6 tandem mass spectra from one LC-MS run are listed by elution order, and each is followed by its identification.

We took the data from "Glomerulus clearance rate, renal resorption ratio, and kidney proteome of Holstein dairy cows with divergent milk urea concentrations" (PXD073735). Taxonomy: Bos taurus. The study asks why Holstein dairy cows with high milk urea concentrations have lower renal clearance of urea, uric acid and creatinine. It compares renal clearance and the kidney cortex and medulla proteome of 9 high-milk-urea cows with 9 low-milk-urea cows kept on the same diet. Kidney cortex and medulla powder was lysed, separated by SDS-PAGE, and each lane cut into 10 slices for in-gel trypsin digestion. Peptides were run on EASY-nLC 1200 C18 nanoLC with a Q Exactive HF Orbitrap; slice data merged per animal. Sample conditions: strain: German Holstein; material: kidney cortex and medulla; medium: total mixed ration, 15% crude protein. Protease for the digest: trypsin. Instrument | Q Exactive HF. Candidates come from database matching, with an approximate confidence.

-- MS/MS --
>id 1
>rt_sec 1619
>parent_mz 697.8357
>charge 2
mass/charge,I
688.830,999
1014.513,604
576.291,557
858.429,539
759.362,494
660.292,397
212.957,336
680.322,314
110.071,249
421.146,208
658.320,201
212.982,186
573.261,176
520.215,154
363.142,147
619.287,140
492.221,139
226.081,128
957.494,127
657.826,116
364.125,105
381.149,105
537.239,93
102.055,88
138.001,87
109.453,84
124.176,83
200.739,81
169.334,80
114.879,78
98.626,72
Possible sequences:
1. QDHGVVVSGPRED (99%)
Backbone bonds with an ion: 7 of 12
Protein match: Cadherin-16 (CDH16, Q5E9G7)
Position in protein: 680-692
Neutral mass: 1393.657 Da
Peak identities:
mz,ion
573.261,y5
660.292,y6
759.362,y7
858.429,y8
957.494,y9
1014.513,y10
576.291,y11++
381.149,b3
537.239,b5
226.081,b2-H2O
363.142,b3-H2O
364.125,b3-NH3
421.146,b4-NH3
520.215,b5-NH3
619.287,b6-NH3
688.830,p-H2O++
102.055,immonium E
110.071,immonium H

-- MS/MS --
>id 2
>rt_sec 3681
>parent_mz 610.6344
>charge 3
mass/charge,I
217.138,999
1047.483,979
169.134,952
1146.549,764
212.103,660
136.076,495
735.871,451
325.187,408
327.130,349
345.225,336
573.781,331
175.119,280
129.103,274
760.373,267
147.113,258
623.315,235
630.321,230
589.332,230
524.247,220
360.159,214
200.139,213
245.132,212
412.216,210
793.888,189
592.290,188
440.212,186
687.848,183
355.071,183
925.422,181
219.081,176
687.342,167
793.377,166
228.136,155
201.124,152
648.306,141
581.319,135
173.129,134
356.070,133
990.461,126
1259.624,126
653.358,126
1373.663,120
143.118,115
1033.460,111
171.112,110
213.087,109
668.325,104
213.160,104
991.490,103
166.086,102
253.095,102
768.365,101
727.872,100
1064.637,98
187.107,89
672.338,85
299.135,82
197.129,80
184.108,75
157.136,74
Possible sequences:
1. IMDPNIVGSE(me)HYDVAR (90%)
Backbone bonds with an ion: 11 of 15
Neutral mass: 1828.881 Da
Peak identities:
mz,ion
175.119,y1
345.225,y3
623.315,y5
760.373,y6
990.461,y8
1047.483,y9
524.247,y9++
1146.549,y10
573.781,y10++
1259.624,y11
630.321,y11++
1373.663,y12
687.342,y12++
735.871,y13++
793.377,y14++
245.132,b2
360.159,b3
217.138,a2
143.118,internal-VA-CO
171.112,internal-VA
184.108,internal-PN-CO
200.139,internal-NI-CO
212.103,internal-PN
213.087,internal-DP
213.160,internal-IV
228.136,internal-NI
325.187,internal-PNI
327.130,internal-DPN
440.212,internal-DPNI
136.076,immonium Y
687.848,y12++ isotope

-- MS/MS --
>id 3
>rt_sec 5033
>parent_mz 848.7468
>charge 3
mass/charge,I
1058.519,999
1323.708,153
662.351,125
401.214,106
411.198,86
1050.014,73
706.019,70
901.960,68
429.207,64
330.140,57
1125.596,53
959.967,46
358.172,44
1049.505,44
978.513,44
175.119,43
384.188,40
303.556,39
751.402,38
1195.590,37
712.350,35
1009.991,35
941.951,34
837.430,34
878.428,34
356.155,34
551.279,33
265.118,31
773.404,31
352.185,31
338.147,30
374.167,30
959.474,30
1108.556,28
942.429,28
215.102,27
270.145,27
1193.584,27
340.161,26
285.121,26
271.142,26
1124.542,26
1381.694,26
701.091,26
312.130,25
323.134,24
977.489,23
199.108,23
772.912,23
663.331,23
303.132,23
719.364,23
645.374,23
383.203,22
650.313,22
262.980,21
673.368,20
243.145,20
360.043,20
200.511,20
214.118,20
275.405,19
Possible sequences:
1. ASGGGVPTDEEQATGLEREVMLAAR (90%)
Backbone bonds with an ion: 11 of 24
Protein match: Cytochrome c oxidase subunit 5B, mitochondrial (COX5B, P00428)
Position in protein: 32-56
Neutral mass: 2543.219 Da
Peak identities:
mz,ion
175.119,y1
673.368,y12++
772.912,y14++
837.430,y15++
901.960,y16++
959.474,y17++
1009.991,y18++
1058.519,y19++
1193.584,y23++
330.140,b5
429.207,b6
878.428,b18++
1049.505,y19-H2O++
1050.014,y19-NH3++
312.130,b5-H2O
411.198,b6-H2O
401.214,a6
199.108,internal-PT
214.118,internal-GGV
271.142,internal-GGGV
358.172,internal-QATG

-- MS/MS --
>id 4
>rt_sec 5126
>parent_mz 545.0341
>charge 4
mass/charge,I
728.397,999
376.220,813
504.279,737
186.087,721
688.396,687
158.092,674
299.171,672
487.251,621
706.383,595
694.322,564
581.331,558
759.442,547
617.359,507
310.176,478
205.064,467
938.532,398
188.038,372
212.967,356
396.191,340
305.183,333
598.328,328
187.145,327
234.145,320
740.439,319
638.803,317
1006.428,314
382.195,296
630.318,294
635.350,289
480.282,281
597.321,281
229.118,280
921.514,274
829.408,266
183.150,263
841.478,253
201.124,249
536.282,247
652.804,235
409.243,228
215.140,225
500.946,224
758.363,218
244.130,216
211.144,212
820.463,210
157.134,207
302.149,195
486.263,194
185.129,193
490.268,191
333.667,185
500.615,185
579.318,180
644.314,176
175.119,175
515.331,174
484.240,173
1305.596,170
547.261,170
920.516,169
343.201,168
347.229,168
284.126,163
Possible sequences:
1. NALTTQM(ox)YHDIIAALQAASK as its M+1 isotope (95%)
Backbone bonds with an ion: 10 of 19
Protein match: Enoyl-CoA delta isomerase 2 (ECI2, A0AAA9TZC7)
Position in protein: 161-180
Neutral mass: 2176.107 Da (M+1 peak)
Peak identities:
mz,ion
234.145,y2
305.183,y3
376.220,y4
504.279,y5
617.359,y6
688.396,y7
759.442,y8
186.087,b2
299.171,b3
652.804,b11++
486.263,y5-H2O
487.251,y5-NH3
244.130,y5-NH3++
484.240,b5-NH3
758.363,b7-H2O
158.092,a2

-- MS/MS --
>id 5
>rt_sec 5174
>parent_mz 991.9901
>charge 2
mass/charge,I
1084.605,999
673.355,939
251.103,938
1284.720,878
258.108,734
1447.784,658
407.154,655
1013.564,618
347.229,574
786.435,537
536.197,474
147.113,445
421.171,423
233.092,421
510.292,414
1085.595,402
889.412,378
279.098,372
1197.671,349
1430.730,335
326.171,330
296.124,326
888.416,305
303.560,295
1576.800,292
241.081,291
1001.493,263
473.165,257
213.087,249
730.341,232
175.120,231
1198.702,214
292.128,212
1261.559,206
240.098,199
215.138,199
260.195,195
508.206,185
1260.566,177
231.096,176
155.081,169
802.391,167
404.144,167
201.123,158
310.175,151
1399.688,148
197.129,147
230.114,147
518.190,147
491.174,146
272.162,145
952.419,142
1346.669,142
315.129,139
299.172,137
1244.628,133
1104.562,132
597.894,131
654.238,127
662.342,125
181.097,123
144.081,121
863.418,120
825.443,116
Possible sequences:
1. N(deam)YQEYSLANIIYYSLK (98%)
Backbone bonds with an ion: 13 of 15
Protein match: ATP synthase F(1) complex subunit gamma, mitochondrial (ATP5F1C, P05631)
Position in protein: 228-243
Neutral mass: 1981.966 Da
Peak identities:
mz,ion
147.113,y1
260.195,y2
347.229,y3
510.292,y4
673.355,y5
786.435,y6
1013.564,y8
1084.605,y9
1197.671,y10
1284.720,y11
1447.784,y12
279.098,b2
407.154,b3
536.197,b4
518.190,b4-H2O
251.103,a2
508.206,a4
201.123,internal-SL
230.114,internal-QE-CO
240.098,internal-QE-H2O
258.108,internal-QE
272.162,internal-SLA
292.128,internal-YQ
299.172,internal-LAN
421.171,internal-YQE

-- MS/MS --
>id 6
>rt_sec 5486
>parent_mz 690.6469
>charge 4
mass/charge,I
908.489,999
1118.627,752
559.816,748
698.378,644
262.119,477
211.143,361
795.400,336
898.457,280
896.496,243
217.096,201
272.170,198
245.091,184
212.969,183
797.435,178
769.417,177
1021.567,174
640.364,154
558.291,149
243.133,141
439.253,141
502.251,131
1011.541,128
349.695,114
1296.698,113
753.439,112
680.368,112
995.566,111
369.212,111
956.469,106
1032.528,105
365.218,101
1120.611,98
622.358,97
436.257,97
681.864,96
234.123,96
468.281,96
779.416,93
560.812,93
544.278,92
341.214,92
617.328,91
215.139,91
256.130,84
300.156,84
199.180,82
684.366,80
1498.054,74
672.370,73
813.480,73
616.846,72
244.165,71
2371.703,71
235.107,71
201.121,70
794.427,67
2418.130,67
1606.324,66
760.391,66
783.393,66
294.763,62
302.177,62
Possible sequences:
1. LGELVDGLVVPSALVTAILEAPVTEPR as its M+1 isotope (90%)
Backbone bonds with an ion: 12 of 26
Protein match: Vacuolar protein sorting-associated protein 52 homolog (VPS52, E1BDC9)
Position in protein: 168-194
Neutral mass: 2758.558 Da (M+1 peak)
Peak identities:
mz,ion
272.170,y2
502.251,y4
698.378,y6
349.695,y6++
769.417,y7
898.457,y8
1011.541,y9
1296.698,y12
300.156,b3
684.366,b7
797.435,b8
896.496,b9
995.566,b10
680.368,y6-H2O
779.416,b8-H2O
256.130,internal-PSA
369.212,internal-PSAL
468.281,internal-PSALV